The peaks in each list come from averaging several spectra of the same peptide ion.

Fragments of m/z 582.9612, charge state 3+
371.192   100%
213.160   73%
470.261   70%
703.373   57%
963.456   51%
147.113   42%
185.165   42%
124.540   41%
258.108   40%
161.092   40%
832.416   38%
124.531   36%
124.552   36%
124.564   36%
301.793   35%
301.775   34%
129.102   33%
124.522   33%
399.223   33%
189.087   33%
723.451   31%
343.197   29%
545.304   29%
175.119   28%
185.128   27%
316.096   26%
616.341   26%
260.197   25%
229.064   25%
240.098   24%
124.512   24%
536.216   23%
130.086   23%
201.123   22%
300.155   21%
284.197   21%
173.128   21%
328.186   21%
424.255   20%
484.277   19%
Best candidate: DGIGTQIVMESAEQIR, probability 0.90
Modifications: none | Chemical formula: C72H123N21O27S | Share of listed intensity explained: 26% | Protein match: Amino-acid acetyltransferase (argA, P0A6C5) | Protein positions: 284-299 | Taxon: Escherichia coli | Order not fixed by the main ion series: D1-V8, E13-I15
Fragment matches:
175.119	y1
343.197	internal TQI
371.192	internal EQI
545.304	y4
616.341	y5
703.373	y6
832.416	y7
963.456	y8

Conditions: This one is from Escherichia coli. The peptide ions were fragmented by HCD.